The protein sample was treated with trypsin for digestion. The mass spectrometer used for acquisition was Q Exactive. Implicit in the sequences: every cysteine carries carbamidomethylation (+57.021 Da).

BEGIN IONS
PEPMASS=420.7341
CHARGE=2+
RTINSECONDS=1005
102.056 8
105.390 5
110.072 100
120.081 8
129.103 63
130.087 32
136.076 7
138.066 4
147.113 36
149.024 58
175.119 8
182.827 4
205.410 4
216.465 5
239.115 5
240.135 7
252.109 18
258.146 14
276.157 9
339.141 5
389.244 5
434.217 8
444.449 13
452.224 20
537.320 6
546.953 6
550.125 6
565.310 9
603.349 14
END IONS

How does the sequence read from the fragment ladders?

In neutral form, the 2+ precursor at m/z 420.7341 has a mass of 839.454 Da.

y series, read from the C-terminus, starting from water plus a proton (19.018):
y1 147.113: +128.095 = K
y2 276.157: +129.044 = E
y3 389.244: +113.087 = L/I
From the last y ion to the intact peptide (MH+): 451.22 = a stretch of undetermined residues

b series, reading in from the N-terminus, initial value a proton (1.007):
b2 252.109: +251.102 = a gap consistent with H + N
b3 339.141: +87.032 = S
b4 452.224: +113.083 = L/I
b5 565.310: +113.086 = L/I
MH+ minus water minus the last b ion: 257.14 = a gap consistent with E + K, or R + T

What the steps support is <251.102>SLLEK; they leave the rest open. L stands for leucine or isoleucine, which have the same mass.

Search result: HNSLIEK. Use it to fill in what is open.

HN weighs 251.102, for the gap of 251.102.
Whole peptide: calculated 839.450 Da, measured 839.454.

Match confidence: 0.99
Peak labels:
imm. E: 102.056
imm. H: 110.072
y(1)-H2O: 129.103
y(1)-NH3: 130.087
y(1): 147.113
b(2): 252.109
y(2)-H2O: 258.146
y(2): 276.157
b(3): 339.141
y(3): 389.244
b(4)-H2O: 434.217
b(4): 452.224
b(5): 565.310